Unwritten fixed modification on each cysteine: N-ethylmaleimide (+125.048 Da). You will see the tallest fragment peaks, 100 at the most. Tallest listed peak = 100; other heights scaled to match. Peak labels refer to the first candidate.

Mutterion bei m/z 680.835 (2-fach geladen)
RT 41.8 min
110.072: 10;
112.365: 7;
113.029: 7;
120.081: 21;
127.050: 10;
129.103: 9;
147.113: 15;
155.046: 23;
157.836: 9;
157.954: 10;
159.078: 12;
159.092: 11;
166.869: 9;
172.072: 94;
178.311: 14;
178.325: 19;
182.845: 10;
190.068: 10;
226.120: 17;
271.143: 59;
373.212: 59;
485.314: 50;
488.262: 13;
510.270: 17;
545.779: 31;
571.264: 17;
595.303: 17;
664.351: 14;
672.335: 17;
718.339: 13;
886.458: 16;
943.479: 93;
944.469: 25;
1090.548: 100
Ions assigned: 147.113 (y1); 373.212 (y3); 510.270 (y4); 886.458 (y7); 943.479 (y8); 1090.548 (y9); 545.779 (y9++); 595.303 (y10++); 172.072 (b2); 271.143 (b3); 129.103 (y1-H2O); 155.046 (b2-NH3); 672.335 (precursor-NH3++); 159.078 (internal-GT); 110.072 (immonium H); 120.081 (immonium F)
Match: GNVFGTQFHPEK, probability 99%
PTMs: none
Calculated monoisotopic mass: 1359.6571 Da
Matched intensity: 69%
Bonds covered: 7 of 11
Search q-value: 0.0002
Residues the ladder does not order: G1-N2, T6-F8, P10-E11

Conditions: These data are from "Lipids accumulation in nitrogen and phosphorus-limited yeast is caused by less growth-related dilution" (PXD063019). Organisms in this study: Yarrowia lipolytica and Rhodotorula toruloides. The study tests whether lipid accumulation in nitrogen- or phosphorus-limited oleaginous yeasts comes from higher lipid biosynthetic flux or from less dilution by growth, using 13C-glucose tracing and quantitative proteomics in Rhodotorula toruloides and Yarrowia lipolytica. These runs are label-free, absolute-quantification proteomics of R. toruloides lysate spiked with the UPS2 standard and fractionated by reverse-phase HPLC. Sample details: strain: IFO0880; material: cells; method: label-free data-dependent acquisition, Orbitrap Fusion Lumos. Protein digestion was performed with trypsin. Frag. method: HCD.